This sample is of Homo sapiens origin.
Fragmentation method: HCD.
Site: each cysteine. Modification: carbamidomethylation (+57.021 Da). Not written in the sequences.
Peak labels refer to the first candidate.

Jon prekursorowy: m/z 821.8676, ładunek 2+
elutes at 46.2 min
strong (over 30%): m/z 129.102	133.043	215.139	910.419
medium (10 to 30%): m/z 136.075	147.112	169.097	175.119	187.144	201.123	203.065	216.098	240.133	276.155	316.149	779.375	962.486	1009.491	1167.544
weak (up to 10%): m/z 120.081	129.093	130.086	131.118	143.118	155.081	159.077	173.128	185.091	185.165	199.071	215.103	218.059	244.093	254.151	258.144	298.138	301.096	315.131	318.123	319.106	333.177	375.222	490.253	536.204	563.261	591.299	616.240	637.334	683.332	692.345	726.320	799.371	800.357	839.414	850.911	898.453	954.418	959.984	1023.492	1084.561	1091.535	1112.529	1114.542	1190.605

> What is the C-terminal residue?
The residue is lysine (K).

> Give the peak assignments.
129.102 (y(1)-H2O+), 910.419 (y(8)+), 133.043 (imm C(cam)), 1167.544 (y(11)+), 779.375 (y(7)+), 147.112 (y(1)+), 1009.491 (y(9)+), 316.149 (b(3)+), 203.065 (b(2)+), 276.155 (y(2)+), 301.096 (CGT-H2O internal), 319.106 (CGT internal), 692.345 (y(6)+), 258.144 (y(2)-H2O+), 490.253 (y(4)+), 130.086 (y(1)-NH3+), 616.240 (b(6)-H2O+), 298.138 (b(3)-H2O+), 591.299 (y(5)+), 375.222 (y(3)+)

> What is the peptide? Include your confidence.
SDLCGTVMSTTDVEK - firm, 99%

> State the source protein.
Programmed cell death protein 4 (PDCD4, Q53EL6), residues 224 to 238.